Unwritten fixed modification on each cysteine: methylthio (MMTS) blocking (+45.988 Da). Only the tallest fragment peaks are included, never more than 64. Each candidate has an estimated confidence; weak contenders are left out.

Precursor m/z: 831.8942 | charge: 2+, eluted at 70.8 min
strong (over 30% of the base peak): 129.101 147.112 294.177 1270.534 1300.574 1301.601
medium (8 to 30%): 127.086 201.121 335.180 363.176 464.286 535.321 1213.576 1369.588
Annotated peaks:
147.112 → y1
294.177 → y2
464.286 → y4
535.321 → y5
1213.576 → y11
363.176 → b4
1270.534 → b13
1369.588 → b14
129.101 → y1-H2O
127.086 → a2
335.180 → a4
Candidates, best first: {"GPAHSETMSTEAAVFK": "90%"}
Formula: C71H111N19O25S
Theoretical neutral mass: 1661.7719 Da
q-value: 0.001
Protein: U3 small nucleolar RNA-associated protein 22 (UTP22, P53254)
Organism: Saccharomyces cerevisiae
Measured neutral mass: 1661.774 Da

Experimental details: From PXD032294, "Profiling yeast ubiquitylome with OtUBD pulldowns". organism=Saccharomyces cerevisiae. Sample conditions: material: whole cell lysate, affinity pulldown eluate; medium: YPD; time: mid-exponential phase. Protease: trypsin. The spectra were recorded on Q Exactive.